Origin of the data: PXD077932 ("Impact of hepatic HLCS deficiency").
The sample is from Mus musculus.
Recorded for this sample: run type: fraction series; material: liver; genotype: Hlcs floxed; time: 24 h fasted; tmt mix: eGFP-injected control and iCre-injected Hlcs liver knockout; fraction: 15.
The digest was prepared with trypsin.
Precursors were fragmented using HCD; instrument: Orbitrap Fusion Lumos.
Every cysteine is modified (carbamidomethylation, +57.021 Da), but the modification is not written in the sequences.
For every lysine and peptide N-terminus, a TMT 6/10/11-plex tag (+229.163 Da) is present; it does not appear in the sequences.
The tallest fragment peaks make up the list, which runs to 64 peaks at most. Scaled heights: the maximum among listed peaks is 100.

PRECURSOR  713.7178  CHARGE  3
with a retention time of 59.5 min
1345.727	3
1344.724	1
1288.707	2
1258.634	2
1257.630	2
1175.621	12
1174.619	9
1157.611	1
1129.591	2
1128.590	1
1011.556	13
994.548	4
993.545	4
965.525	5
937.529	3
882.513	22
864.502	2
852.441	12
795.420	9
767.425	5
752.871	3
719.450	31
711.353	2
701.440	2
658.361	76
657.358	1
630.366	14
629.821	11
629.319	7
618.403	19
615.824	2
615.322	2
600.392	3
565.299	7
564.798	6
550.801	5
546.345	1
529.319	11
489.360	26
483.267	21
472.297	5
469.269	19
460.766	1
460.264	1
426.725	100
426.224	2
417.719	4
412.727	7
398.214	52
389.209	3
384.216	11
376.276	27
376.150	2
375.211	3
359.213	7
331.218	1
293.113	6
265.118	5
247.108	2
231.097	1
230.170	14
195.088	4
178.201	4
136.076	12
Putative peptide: ELGEHGLYEYTELK (0.99)
Chemical formula: C92[13C]8H153N19[15N]2O30
Calculated mass: 2138.1301 Da
Precursor mass error: +0.7 ppm
Backbone bonds with an ion: 13 of 13
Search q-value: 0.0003
Annotated peaks:
1345.727	3 "unassigned"
1344.724	1 "y(9)"
1288.707	2 "unassigned"
1258.634	2 "b(9)+i"
1257.630	2 "b(9)"
1175.621	12 "y(7)+i"
1174.619	9 "y(7)"
1157.611	1 "unassigned"
1129.591	2 "unassigned"
1128.590	1 "b(8)"
1011.556	13 "y(6)"
994.548	4 "y(6)-18+i"
993.545	4 "y(6)-18"
965.525	5 "b(7)"
937.529	3 "a(7)"
882.513	22 "y(5)"
864.502	2 "y(5)-18"
852.441	12 "b(6)"
795.420	9 "b(5)"
767.425	5 "a(5)"
752.871	3 "unassigned"
719.450	31 "y(4)"
711.353	2 "unassigned"
701.440	2 "y(4)-18"
658.361	76 "b(4)"
657.358	1 "unassigned"
630.366	14 "a(4)"
629.821	11 "b(9)^2+i"
629.319	7 "b(9)^2"
618.403	19 "y(3)"
615.824	2 "unassigned"
615.322	2 "unassigned"
600.392	3 "y(3)-18"
565.299	7 "b(8)^2+i"
564.798	6 "b(8)^2"
550.801	5 "unassigned"
546.345	1 "unassigned"
529.319	11 "b(3)"
489.360	26 "y(2)"
483.267	21 "b(7)^2"
472.297	5 "b(2)"
469.269	19 "unassigned"
460.766	1 "unassigned"
460.264	1 "unassigned"
426.725	100 "b(6)^2"
426.224	2 "unassigned"
417.719	4 "b(6)-18^2"
412.727	7 "unassigned"
398.214	52 "b(5)^2"
389.209	3 "b(5)-18^2"
384.216	11 "unassigned"
376.276	27 "y(1)"
376.150	2 "unassigned"
375.211	3 "unassigned"
359.213	7 "b(1)"
331.218	1 "a(1)"
293.113	6 "internal-YE"
265.118	5 "internal-YT"
247.108	2 "internal-YT-18"
231.097	1 "internal-TE"
230.170	14 "tag ion"
195.088	4 "internal-HG"
178.201	4 "unassigned"
136.076	12 "Y immonium"